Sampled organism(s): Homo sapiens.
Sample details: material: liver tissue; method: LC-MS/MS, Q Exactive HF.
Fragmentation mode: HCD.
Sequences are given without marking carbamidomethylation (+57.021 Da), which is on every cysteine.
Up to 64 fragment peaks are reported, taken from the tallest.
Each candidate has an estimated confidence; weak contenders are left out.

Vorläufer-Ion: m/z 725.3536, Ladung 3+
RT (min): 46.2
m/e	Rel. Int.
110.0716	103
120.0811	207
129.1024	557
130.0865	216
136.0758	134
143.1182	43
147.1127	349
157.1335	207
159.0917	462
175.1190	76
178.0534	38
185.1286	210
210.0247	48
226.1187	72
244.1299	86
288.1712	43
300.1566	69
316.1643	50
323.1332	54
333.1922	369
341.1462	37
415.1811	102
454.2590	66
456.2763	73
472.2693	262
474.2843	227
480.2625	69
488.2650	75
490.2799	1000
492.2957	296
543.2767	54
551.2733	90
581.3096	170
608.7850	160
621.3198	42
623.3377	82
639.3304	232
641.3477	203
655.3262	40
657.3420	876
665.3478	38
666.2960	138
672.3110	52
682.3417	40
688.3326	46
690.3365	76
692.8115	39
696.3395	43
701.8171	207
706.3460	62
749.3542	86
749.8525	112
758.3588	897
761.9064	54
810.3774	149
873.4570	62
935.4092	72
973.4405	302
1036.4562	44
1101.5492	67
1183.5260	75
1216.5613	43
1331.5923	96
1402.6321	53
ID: [Carbamyl]-DMIKKIADDKYNDTFWK 90%
Chemical formula: C98H148N24O30S
Calculated mass: 2173.0514 Da
Mass error: -5.7 ppm
Explained intensity: 56%
Cleavages seen: 12 of 16
Source protein: Endoplasmin (HSP90B1, P14625)
Protein positions: 470-486
Fragment matches:
120.08 immonium F
129.10 y1-H2O+
130.09 y1-NH3+
136.08 immonium Y
147.11 y1+
157.13 internal IA-CO
159.09 immonium W
185.13 internal IA
244.13 internal DK
300.16 internal IAD
316.16 y2-NH3+
333.19 y2+
415.18 internal IADD
480.26 y3+
551.27 y8++
581.31 y4+
608.79 y9++
641.35 b5-H2O+
666.30 y10++
692.81 y11-H2O++
696.34 y5+
701.82 y11++
749.35 y12-H2O++
749.85 y12-NH3++
758.36 y12++
810.38 y6+
973.44 y7+
1216.56 y9+
1331.59 y10+
1402.63 y11+